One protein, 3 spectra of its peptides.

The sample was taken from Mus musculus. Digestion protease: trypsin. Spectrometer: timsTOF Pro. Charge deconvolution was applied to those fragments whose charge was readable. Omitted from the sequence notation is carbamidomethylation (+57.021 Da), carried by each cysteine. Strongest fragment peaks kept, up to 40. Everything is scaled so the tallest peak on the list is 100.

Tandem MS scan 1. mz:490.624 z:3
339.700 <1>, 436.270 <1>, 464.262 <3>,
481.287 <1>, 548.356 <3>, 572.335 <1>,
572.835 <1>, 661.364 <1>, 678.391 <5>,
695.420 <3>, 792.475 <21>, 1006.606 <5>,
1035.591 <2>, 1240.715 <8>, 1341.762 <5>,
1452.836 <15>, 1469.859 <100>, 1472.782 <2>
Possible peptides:
#1 KTPHK[hydroxyisobutyryl]PFLLFR (90%)
What each peak is:
339.70	b5^2
464.26	b4
548.36	y4
572.34	y8^2
572.84	y8^2 isotope
661.36	b5-NH3
678.39	b5
695.42	y5
792.48	y6
1006.61	y7
1035.59	b8
1240.72	y9
1341.76	y10
1469.86	prec

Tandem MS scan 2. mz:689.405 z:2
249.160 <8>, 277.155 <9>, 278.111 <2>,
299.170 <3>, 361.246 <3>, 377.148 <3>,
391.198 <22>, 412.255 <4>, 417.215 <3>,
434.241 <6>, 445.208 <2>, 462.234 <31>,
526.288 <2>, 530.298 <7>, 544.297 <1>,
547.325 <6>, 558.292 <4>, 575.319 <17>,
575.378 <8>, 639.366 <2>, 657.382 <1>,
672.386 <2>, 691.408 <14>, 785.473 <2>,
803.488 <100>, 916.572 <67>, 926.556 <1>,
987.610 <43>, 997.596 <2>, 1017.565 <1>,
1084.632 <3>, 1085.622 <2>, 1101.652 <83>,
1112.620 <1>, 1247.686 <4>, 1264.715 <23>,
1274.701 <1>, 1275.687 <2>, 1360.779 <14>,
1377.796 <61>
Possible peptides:
#1 IYNAIIDK[hydroxyisobutyryl]TLK (90%)
What each peak is:
249.16	a2
277.16	b2
278.11	internal YN
299.17	internal NAI
361.25	y3
391.20	b3
412.26	internal NAII
434.24	a4
445.21	b4-NH3
462.23	b4
544.30	internal IDK[hydroxyisobutyryl]T
547.33	a5
558.29	b5-NH3
575.32	b5
575.38	y4
785.47	y6-H2O
803.49	y6
916.57	y7
987.61	y8
1017.57	b8
1084.63	y9-NH3
1101.65	y9
1247.69	y10-NH3
1264.72	y10
1377.80	prec

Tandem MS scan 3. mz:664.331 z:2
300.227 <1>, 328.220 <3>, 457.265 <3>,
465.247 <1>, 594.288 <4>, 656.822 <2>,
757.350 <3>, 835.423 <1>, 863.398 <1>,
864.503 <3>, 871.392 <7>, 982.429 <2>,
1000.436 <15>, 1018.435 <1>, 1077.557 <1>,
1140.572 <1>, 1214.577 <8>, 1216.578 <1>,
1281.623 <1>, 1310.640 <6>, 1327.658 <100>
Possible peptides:
#1 IK[hydroxyisobutyryl]ENYEFNGK (90%)
What each peak is:
300.23	a2
328.22	b2
457.27	b3
465.25	y4
594.29	y5
757.35	y6
871.39	y7
982.43	y8-H2O
1000.44	y8
1214.58	y9
1327.66	prec

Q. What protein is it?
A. Long-chain fatty acid transport protein 2 (Slc27a2, O35488).

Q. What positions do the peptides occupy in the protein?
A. KTPHKPFLLFR (65-75), IKENYEFNGK (531-540), IYNAIIDKTLK (609-619).

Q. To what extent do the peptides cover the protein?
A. 32 of 620 residues (5%).